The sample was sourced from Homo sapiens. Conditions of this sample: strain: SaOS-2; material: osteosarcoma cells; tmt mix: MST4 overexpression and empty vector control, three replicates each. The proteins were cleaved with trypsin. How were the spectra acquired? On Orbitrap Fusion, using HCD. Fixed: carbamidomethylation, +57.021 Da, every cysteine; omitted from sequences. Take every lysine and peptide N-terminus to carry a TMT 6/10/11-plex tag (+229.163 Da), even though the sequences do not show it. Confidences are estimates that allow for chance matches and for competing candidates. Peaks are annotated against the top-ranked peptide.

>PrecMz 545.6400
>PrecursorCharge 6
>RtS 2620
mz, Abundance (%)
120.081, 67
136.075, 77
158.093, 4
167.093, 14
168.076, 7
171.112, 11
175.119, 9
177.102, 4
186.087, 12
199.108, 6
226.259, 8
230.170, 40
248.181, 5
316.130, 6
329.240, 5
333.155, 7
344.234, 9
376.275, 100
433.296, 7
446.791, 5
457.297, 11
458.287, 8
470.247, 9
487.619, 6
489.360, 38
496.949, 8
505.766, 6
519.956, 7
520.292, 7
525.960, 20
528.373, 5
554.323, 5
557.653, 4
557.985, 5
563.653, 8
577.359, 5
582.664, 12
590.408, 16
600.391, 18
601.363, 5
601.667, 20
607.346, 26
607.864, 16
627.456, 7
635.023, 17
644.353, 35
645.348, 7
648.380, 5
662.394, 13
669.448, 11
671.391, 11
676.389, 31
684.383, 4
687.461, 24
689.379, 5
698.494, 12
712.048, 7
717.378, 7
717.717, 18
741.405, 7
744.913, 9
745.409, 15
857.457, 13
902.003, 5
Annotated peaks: y1 376.28; y2 489.36; y3 590.41; y4 687.46; y4++ 344.23; b1 329.24; b3 457.30; b5 671.39; b7 857.46; b8++ 607.86; b9++ 676.39; b10++ 744.91; b10+++ 496.95; b11+++ 525.96; b12+++ 563.65; b13+++ 582.66; b14++ 902.00; b14+++ 601.67; b15+++ 644.35; b17+++ 717.72; y4-H2O 669.45; internal-GQ-CO 158.09; internal-AV 171.11; internal-GQ 186.09; internal-PT 199.11; internal-QGF 333.16; imm(F) 120.08; imm(Y) 136.08; whole tag 230.17; b10++ isotope 745.41
Best hit: VGAVDADKHHSLGGQYGVQGFPTIK
Posterior probability: 0.99
Molecular formula: C139[13C]12H237N36[15N]3O41
Monoisotopic mass: 3267.7973 Da
Precursor mass error: -0.3 ppm
Matched intensity: 71%
Bond coverage: 17 of 24
Protein: Protein disulfide-isomerase A6 (PDIA6, Q15084)
Residues: 78-102
Order not shown by the fragments: G2-A3, V4-D5, A6-D7, Y16-G17, V18-F21